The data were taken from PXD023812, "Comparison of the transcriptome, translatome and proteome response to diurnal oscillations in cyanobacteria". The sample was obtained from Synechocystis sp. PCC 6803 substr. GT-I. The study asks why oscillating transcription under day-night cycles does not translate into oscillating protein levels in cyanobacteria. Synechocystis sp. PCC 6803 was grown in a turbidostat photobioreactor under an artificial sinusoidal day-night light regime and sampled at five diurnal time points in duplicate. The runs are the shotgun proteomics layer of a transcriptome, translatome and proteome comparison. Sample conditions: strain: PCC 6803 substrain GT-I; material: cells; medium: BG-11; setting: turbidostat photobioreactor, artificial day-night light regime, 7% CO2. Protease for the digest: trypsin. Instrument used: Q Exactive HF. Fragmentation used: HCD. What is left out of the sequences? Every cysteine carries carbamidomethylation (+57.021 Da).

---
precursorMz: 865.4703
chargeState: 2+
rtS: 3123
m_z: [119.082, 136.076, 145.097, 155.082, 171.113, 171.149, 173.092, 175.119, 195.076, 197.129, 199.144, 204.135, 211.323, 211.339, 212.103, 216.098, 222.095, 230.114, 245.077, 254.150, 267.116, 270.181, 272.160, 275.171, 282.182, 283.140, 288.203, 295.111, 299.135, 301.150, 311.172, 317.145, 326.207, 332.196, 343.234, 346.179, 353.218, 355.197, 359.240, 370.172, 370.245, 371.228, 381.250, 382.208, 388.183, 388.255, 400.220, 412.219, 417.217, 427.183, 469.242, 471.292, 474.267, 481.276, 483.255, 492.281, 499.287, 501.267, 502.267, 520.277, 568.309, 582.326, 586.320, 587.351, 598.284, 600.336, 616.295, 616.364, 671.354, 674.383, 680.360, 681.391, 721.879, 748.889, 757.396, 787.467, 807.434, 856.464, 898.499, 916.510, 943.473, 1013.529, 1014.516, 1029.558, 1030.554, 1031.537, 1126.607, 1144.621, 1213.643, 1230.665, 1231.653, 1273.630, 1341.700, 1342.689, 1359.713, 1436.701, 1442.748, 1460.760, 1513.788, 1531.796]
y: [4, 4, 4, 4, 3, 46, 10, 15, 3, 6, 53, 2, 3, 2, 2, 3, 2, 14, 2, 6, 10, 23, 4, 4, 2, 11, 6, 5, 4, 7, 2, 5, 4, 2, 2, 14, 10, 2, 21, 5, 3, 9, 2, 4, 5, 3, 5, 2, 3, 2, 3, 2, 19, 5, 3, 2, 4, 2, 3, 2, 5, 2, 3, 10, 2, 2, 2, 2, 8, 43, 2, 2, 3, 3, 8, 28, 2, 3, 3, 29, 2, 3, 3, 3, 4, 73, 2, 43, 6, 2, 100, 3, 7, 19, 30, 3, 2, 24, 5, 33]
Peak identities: 175.119: y1, 288.203: y2, 359.240: y3, 474.267: y4, 587.351: y5, 674.383: y6, 787.467: y7, 916.510: y8, 1031.537: y9, 1144.621: y10, 1231.653: y11, 1359.713: y12, 680.360: y12²⁺, 1460.760: y13, 1531.796: y14, 199.144: b2, 270.181: b3, 371.228: b4, 499.287: b5, 586.320: b6, 943.473: b9, 1442.748: b14, 898.499: y8-H2O, 1013.529: y9-H2O, 1014.516: y9-NH3, 1126.607: y10-H2O, 1213.643: y11-H2O, 1341.700: y12-H2O, 1342.689: y12-NH3, 671.354: y12-H2O²⁺, 721.879: y13-H2O²⁺, 1513.788: y14-H2O, 757.396: y14-H2O²⁺, 353.218: b4-H2O, 481.276: b5-H2O, 568.309: b6-H2O, 681.391: b7-H2O, 171.149: a2, 343.234: a4, 471.292: a5, 856.464: prec-H2O²⁺, 145.097: int AT-CO, 155.082: int AT-H2O, 171.113: int VA, 173.092: int AT, 212.103: int TQ-H2O, 216.098: int QS, 230.114: int TQ, 245.077: int DE, 254.150: int VAT-H2O, 272.160: int VAT, 283.140: int ATQ-H2O, 299.135: int TQS-H2O, 301.150: int ATQ, 317.145: int TQS, 388.183: int ATQS, 400.220: int VATQ
Candidate sequences:
- VVATQSLDELSIN(deam)AIR [0.99]
Modified residues: deamidation on N13; Elemental formula: C74H128N20O27; Precursor error: +0.2 ppm; Matched intensity: 85%; Bond coverage: 14 of 15; Source protein: Transketolase (tktA, P73282); Protein positions: 2-17; Organism: Synechocystis sp.; Order not fixed by the main ion series: none